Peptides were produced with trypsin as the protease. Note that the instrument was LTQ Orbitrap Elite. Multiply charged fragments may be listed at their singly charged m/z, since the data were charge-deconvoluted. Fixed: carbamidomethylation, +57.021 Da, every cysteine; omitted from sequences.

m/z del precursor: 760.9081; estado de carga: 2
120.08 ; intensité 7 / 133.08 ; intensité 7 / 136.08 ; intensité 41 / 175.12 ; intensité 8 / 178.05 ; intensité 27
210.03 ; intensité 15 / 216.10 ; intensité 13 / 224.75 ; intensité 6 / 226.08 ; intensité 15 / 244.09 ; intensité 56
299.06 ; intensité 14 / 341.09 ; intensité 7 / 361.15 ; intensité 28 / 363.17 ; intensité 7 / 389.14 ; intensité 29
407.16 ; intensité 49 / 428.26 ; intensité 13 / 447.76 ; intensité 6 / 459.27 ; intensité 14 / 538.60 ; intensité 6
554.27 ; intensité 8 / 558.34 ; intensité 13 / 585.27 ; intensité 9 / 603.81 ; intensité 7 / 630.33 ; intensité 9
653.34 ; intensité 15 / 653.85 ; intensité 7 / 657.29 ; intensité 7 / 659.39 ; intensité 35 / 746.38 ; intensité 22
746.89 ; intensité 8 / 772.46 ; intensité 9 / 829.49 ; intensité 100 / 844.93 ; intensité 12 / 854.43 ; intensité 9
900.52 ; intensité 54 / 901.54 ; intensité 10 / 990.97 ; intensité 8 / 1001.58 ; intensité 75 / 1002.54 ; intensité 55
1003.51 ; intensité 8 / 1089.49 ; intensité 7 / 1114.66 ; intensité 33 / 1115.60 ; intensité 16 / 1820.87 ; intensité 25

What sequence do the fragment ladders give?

In neutral form, the 2+ precursor at m/z 760.9081 has a mass of 1519.802 Da.

From the C-terminus, the y series, with water plus one proton (19.018) as its origin:
y1 175.12: +156.10 = R
y? 459.27: +284.15 = a gap that fits Q + R (order open)
y? 558.34: +99.07 = V
y? 659.39: +101.05 = T
y? 772.46: +113.07 = L/I
y? 829.49: +57.03 = G
y? 900.52: +71.03 = A
y? 1001.58: +101.06 = T
y? 1114.66: +113.08 = L/I
How far from the last y ion to MH+? 406.15 = a gap of unknown composition

b series, N-terminal residue first, counted from a proton (1.007):
b2 244.09: +243.08 = a gap that fits D + Q, or E + N, or G + W (order open)
b3 407.16: +163.07 = Y

The steps fix <gap 243.08>YLTAGLTV<gap 284.15>R, where a mass stands for residues that they leave open. Leu and Ile weigh the same, so both are written L.

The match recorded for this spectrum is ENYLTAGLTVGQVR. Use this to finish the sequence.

EN weighs 243.086, for the gap of 243.08.
GQV weighs 284.148, for the gap of 284.15.
Whole peptide: calculated 1519.799 Da, measured 1519.802.

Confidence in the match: 99%
Ion assignments:
136.08 imm Y
175.12 y1
216.10 a2
226.08 b2-H2O
244.09 b2
389.14 b3-H2O
407.16 b3
459.27 y4
558.34 y5
659.39 y6
772.46 y7
829.49 y8
900.52 y9
1001.58 y10
1114.66 y11